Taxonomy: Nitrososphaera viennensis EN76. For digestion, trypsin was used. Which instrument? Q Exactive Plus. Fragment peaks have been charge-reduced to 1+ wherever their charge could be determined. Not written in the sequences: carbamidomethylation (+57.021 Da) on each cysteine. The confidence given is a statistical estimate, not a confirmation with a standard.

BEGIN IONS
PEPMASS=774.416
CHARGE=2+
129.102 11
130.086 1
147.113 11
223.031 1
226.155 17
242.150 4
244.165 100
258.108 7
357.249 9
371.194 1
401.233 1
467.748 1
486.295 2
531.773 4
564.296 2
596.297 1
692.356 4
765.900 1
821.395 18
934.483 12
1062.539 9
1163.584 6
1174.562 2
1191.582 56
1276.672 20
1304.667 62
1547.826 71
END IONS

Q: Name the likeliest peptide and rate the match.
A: {"RLMYQELQELPK": "almost certain, 99%"}

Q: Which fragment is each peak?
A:
147.113 y1
244.165 y2
357.249 y3
486.295 y4
401.233 b3
564.296 b4
692.356 b5
821.395 b6
934.483 b7
467.748 b7++
1062.539 b8
531.773 b8++
1191.582 b9
596.297 b9++
1304.667 b10
129.102 y1-H2O
130.086 y1-NH3
226.155 y2-H2O
1174.562 b9-NH3
1163.584 a9
1276.672 a10
765.900 p-NH3++
1547.826 p
242.150 internal LQ
258.108 internal QE
371.194 internal QEL

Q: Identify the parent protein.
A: Large ribosomal subunit protein uL10 (rpl10p, A0A060HH77), residues 18 to 29.